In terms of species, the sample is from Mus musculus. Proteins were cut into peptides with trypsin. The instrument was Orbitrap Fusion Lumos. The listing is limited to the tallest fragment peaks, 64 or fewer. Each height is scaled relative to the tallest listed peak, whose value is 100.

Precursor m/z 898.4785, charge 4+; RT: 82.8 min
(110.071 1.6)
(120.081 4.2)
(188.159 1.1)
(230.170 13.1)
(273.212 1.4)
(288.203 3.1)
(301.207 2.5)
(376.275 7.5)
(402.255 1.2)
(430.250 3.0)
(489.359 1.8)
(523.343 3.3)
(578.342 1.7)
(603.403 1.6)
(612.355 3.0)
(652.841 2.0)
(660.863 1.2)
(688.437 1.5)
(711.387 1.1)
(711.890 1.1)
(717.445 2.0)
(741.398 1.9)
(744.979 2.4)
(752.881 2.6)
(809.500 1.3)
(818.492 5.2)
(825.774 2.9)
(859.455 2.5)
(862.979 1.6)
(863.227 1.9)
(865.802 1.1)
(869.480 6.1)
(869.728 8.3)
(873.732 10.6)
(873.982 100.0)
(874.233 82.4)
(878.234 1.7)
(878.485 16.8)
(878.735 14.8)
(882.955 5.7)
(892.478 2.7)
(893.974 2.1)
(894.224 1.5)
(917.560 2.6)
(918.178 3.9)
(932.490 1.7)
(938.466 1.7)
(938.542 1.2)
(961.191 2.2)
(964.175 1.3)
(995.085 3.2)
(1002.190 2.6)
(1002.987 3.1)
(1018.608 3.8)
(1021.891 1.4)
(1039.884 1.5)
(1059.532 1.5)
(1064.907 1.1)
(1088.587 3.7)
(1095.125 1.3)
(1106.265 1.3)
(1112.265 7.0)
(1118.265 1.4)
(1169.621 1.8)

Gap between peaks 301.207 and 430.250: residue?
The match is glutamate (E): gap 129.043, residue mass 129.043.

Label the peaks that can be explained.
376.275 -> y(1)+ +K(+229.16) | 489.359 -> y(2)+ +L | 603.403 -> y(3)+ +N | 717.445 -> y(4)+ +N | 818.492 -> y(5)+ +T | 917.560 -> y(6)+ +V | 1018.608 -> y(7)+ +T | 688.437 -> y(8)++ +K(+229.16) | 744.979 -> y(9)++ +L | 809.500 -> y(10)++ +E | 938.542 -> y(12)++ +EE | 995.085 -> y(13)++ +L | 1095.125 -> y(15)++ +AE | 1169.621 -> y(16)++ +C(+45.99) | 918.178 -> y(18)+++ +GK(+229.16) | 961.191 -> y(19)+++ +E | 301.207 -> b(1)+ +(+229.16)-A | 430.250 -> b(2)+ +E | 612.355 -> b(4)-H3PO4+ | 741.398 -> b(5)-H3PO4+ | 578.342 -> b(7)-H3PO4++ | 652.841 -> b(8)-H3PO4++ | 752.881 -> b(10)-H3PO4++ | 938.466 -> b(13)-H3PO4++ | 1002.987 -> b(14)-H3PO4++ | 1059.532 -> b(15)-H3PO4++ | 273.212 -> a(1)+ | 402.255 -> a(2)+ | 873.982 -> precursor-H3PO4++++ | 893.974 -> precursor-H2O++++ | 894.224 -> precursor-NH3++++ | 230.170 -> cleaved tag | 874.233 -> precursor-H3PO4++++ iso1

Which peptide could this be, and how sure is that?
(+229.16)-AELS(+79.97)EGK(+229.16)C(+45.99)AELEEELK(+229.16)TVTNNLK(+229.16), 0.99